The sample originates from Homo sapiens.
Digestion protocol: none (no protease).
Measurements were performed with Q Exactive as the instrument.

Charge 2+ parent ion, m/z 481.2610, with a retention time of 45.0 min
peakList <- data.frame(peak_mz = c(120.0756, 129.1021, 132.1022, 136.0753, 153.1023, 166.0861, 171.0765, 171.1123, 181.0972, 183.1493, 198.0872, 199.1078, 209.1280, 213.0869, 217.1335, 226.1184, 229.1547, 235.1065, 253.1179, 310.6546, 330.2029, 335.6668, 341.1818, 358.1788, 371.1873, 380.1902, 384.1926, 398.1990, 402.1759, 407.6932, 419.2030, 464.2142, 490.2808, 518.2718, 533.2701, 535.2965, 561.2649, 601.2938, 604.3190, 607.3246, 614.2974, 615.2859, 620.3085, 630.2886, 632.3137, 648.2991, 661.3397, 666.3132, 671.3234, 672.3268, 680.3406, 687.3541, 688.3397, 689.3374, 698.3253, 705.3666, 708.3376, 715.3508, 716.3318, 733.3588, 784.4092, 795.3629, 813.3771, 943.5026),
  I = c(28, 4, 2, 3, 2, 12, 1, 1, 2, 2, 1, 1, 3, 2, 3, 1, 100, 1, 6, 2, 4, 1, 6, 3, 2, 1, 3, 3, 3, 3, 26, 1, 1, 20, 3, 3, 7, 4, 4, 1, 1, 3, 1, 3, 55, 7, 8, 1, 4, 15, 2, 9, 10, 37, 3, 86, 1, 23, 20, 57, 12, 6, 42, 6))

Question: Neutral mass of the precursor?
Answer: The m/z less the proton mass (1.00728), all multiplied by 2, is 960.507 Da.

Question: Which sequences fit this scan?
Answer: RFDVNTPL
Probability: 99%

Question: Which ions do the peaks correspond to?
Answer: 132.1022 is y1; 171.1123 is internal TP-CO; 181.0972 is internal TP-H2O; 199.1078 is internal TP; 229.1547 is y2; 330.2029 is y3; 358.1788 is b6-H2O²⁺; 402.1759 is b3-NH3; 419.2030 is b3; 490.2808 is a4; 518.2718 is b4; 604.3190 is a5; 614.2974 is b5-H2O; 615.2859 is b5-NH3; 632.3137 is b5; 705.3666 is a6; 715.3508 is b6-H2O; 716.3318 is b6-NH3; 733.3588 is b6
Probable co-eluting peptide: FPDKGYSF [z=2] - 166.0861 is y1; 253.1179 is y2; 601.2938 is y5; 708.3376 is b6; 795.3629 is b7; 813.3771 is y7